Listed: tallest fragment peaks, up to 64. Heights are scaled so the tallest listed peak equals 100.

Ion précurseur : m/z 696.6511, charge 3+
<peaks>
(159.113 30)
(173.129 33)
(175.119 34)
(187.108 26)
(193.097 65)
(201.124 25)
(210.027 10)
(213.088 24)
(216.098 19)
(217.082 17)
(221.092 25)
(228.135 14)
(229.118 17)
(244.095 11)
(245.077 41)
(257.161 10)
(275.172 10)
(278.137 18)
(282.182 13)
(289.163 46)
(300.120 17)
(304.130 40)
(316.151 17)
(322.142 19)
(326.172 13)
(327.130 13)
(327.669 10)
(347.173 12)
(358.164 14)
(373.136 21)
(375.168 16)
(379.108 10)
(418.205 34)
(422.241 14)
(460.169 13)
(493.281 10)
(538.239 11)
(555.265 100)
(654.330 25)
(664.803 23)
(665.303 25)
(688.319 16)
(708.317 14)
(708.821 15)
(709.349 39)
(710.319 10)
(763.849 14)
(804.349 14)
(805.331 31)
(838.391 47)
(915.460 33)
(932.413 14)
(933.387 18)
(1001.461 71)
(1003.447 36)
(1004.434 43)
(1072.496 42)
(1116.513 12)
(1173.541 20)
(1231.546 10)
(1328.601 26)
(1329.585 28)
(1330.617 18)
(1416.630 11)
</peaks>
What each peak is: 175.119 -> y1 +R | 289.163 -> y2 +N | 418.205 -> y3 +E | 555.265 -> y4 +H | 278.137 -> y4^2 | 654.330 -> y5 +V | 327.669 -> y5^2 | 805.331 -> y6 +C[Trioxidation] | 933.387 -> y7 +Q | 1004.434 -> y8 +A | 1329.585 -> y11 +PDI | 665.303 -> y11^2 | 1416.630 -> y12 +S | 708.821 -> y12^2 | 187.108 -> b2 +VS | 538.239 -> y4-NH3 | 763.849 -> y13-H2O^2 | 282.182 -> b3-H2O | 838.391 -> b8-H2O | 159.113 -> a2 | 300.120 -> internal SPD | 316.151 -> internal SID | 326.172 -> internal PDI | 358.164 -> internal IDE | 373.136 -> internal DEQ | 460.169 -> internal DEQS
Peptide: VSIDEQSPDIAQC[Trioxidation]VHENR
Probability: 0.90
Mods: trioxidation on C13
Residues whose order the peaks leave open: V1-S2, I3-Q6, P8-I10

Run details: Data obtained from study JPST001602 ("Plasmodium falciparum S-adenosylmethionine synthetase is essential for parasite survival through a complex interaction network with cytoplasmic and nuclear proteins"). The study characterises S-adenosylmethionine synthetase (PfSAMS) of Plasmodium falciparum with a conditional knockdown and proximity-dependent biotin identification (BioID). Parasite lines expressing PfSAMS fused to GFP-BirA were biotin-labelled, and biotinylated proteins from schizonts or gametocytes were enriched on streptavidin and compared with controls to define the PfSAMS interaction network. Recorded for this sample: organism: Plasmodium falciparum; strain: NF54; extract: streptavidin pull-down of biotinylated proteins; method: nanoLC-MS/MS Orbitrap Exploris 480 DDA positive mode. Protease: trypsin. Fragment ions were generated by HCD.